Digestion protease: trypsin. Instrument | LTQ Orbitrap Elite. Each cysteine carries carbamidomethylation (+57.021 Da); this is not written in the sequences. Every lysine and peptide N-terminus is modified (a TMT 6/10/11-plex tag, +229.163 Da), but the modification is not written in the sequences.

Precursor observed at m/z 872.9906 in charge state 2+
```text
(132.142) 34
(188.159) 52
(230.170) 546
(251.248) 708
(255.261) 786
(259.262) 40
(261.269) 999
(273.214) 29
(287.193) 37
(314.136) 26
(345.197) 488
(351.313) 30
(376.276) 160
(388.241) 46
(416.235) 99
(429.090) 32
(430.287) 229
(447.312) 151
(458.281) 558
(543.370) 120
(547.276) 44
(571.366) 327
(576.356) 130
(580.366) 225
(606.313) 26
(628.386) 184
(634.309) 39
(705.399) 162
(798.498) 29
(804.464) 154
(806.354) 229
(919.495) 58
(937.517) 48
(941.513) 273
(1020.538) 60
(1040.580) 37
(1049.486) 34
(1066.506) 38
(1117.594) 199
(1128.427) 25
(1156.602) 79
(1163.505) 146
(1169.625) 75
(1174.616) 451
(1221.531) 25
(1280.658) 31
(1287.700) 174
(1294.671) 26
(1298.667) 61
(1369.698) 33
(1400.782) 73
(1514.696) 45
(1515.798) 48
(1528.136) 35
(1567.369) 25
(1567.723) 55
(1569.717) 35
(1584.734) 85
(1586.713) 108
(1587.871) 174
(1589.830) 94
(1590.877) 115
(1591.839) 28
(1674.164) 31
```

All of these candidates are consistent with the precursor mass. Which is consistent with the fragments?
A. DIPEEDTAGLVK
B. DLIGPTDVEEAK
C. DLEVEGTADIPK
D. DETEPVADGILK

The answer is B, DLIGPTDVEEAK.

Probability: 0.99
Fragment matches: 376.28 -> y1; 447.31 -> y2; 576.36 -> y3; 705.40 -> y4; 804.46 -> y5; 919.50 -> y6; 1020.54 -> y7; 1117.59 -> y8; 1174.62 -> y9; 1287.70 -> y10; 1400.78 -> y11; 345.20 -> b1; 458.28 -> b2; 571.37 -> b3; 628.39 -> b4; 941.51 -> b7; 1040.58 -> b8; 1169.63 -> b9; 1298.67 -> b10; 1369.70 -> b11; 1156.60 -> y9-H2O; 1280.66 -> b10-H2O; 430.29 -> a2; 543.37 -> a3; 314.14 -> int. PTD; 230.17 -> intact tag